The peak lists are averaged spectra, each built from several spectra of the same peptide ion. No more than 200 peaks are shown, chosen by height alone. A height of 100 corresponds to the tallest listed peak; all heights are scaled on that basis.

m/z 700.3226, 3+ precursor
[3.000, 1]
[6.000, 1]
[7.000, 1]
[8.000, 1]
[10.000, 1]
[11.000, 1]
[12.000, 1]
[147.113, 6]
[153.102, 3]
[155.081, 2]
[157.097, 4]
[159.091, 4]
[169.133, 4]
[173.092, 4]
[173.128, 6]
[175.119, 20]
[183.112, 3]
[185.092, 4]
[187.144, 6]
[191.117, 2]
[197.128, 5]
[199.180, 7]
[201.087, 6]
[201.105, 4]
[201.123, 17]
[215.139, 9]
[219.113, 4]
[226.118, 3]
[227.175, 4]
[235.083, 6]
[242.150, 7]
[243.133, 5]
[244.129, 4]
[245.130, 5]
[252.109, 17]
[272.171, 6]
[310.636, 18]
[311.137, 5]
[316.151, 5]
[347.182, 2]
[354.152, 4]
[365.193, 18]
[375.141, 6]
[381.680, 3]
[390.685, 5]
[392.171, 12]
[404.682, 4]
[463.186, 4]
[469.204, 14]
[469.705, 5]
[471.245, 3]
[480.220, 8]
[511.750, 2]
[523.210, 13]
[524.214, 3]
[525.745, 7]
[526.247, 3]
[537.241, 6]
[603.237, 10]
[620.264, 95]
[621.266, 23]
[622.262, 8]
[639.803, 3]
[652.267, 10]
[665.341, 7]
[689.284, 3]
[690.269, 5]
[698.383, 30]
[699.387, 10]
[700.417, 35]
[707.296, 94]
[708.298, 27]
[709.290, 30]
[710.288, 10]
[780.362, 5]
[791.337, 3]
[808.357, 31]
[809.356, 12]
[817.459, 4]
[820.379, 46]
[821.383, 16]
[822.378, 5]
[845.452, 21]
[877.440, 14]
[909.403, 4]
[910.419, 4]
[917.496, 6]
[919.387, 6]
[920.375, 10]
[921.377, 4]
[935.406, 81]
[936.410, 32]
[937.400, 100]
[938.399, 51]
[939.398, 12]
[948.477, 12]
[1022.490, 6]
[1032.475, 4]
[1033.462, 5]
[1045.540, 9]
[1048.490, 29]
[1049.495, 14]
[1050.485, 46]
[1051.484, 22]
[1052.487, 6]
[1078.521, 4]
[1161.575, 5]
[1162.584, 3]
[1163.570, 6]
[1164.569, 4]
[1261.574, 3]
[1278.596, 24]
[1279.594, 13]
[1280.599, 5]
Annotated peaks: y1+ = 175.119, y3+ = 392.171, y4+ = 523.210, y5+ = 620.264, y5++ = 310.636, y6+ = 707.296, y6++ = 354.152, y7+ = 820.379, y8+ = 935.406, y9+ = 1048.490, y10+ = 1161.575, y3-NH3+ = 375.141, y5-NH3+ = 603.237, y6-H2O+ = 689.284, y6-NH3+ = 690.269, b2-H2O+ = 235.083, b8-H2O+ = 791.337, b9-H2O+ = 920.375, b10-H2O+ = 1033.462, b12-H2O+ = 1261.574, b15-NH3++ = 780.362, internal GV = 157.097, internal IS-CO = 173.128, internal IS-H2O = 183.112, internal SP = 185.092, internal II-CO = 199.180, internal IS = 201.123, internal EI-CO = 215.139, internal II = 227.175, internal EI = 243.133, internal DIS = 316.151, internal EIID = 471.245, y5++ isotope = 311.137, y4+ isotope = 524.214, y5+ isotope = 621.266, y5+ 2nd isotope = 622.262, y6+ isotope = 708.298, y7+ isotope = 821.383, y7+ 2nd isotope = 822.378, b9-H2O+ isotope = 921.377, y8+ isotope = 936.410, y9+ isotope = 1049.495, y10+ isotope = 1162.584
Leading candidate: N(+0.98)HLN(+0.98)GN(+0.98)GVEIIDISPMGC(+57.02)R
Match confidence: probable, 90%
Could also be: NHLN(+0.98)GN(+0.98)GVEIIDISPMGC(+57.02)R(+0.98), outside chance, 10%
The doubt is over which residue is modified.
PTMs: deamidation on N1, deamidation on N4, deamidation on N6 and carbamidomethylation on C18 | Formula: C86H139N25O32S2 | Calculated mass: 2097.9459 Da | Intensity explained: 48% | Bond coverage: 9 of 18 | Protein match: S-ribosylhomocysteine lyase (luxS, P45578) | Protein positions: 66-84 | Taxon: Escherichia coli | Residues the ladder does not order: N1-E9, G17-C18

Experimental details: The sample was prepared from Escherichia coli. MS/MS fragmentation: HCD.